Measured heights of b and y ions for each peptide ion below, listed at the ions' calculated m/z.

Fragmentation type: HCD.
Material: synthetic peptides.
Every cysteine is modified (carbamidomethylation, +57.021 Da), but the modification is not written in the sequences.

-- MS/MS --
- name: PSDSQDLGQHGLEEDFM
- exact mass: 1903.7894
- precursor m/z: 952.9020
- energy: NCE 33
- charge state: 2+
[150.058] 22 = y1
[185.092] 56 = b2
[297.127] 51 = y2
[300.119] 83 = b3
[387.151] 43 = b4
[561.744] 64 = b11^2+
[630.237] 89 = b6
[747.329] 39 = b14^2+
[804.842] 100 = b15^2+
[977.403] 59 = y8
[1065.460] 44 = b10
[1122.481] 33 = b11
[1162.483] 36 = y10
[1235.565] 38 = b12

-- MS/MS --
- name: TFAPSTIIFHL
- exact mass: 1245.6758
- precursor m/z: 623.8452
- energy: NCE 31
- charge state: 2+
[249.123] 100 = b2
[269.161] 35 = y2
[320.160] 23 = b3
[416.229] 20 = y3
[464.269] 54 = y8^2+
[499.787] 11 = y9^2+
[529.313] 14 = y4
[743.445] 16 = y6
[830.477] 17 = y7
[927.530] 64 = y8
[998.567] 34 = y9

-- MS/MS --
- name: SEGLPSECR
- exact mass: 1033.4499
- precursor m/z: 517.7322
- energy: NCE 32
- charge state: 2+
[175.119] 1 = y1
[217.082] 20 = b2
[274.103] 51 = b3
[324.642] 13 = y5^2+
[335.150] 6 = y2
[381.184] 1 = y6^2+
[387.187] 3 = b4
[464.192] 1 = y3
[551.224] 4 = y4
[648.277] 100 = y5
[761.361] 2 = y6
[818.383] 21 = y7
[947.425] 1 = y8

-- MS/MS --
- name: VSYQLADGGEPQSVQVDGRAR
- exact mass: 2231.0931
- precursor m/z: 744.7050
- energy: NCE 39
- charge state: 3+
[175.119] 27 = y1
[187.108] 13 = b2
[230.143] 6 = y4^2+
[246.156] 7 = y2
[350.171] 3 = b3
[450.754] 4 = y8^2+
[459.279] 57 = y4
[478.230] 3 = b4
[558.299] 3 = y10^2+
[574.306] 5 = y5
[606.826] 91 = y11^2+
[671.347] 3 = y12^2+
[673.374] 4 = y6
[699.858] 8 = y13^2+
[728.369] 100 = y14^2+
[777.378] 5 = b7
[785.882] 25 = y15^2+
[801.433] 4 = y7
[821.401] 44 = y16^2+
[877.943] 29 = y17^2+
[941.972] 3 = y18^2+
[1023.504] 3 = y19^2+
[1067.020] 5 = y20^2+
[1212.644] 4 = y11

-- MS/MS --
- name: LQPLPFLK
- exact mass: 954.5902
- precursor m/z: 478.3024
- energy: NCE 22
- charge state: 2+
[147.113] 1 = y1
[242.150] 51 = b2
[339.203] 1 = b3
[357.731] 8 = y6^2+
[407.265] 1 = y3
[421.760] 1 = y7^2+
[452.287] 1 = b4
[504.318] 8 = y4
[617.402] 1 = y5
[714.455] 100 = y6
[809.492] 1 = b7
[842.513] 1 = y7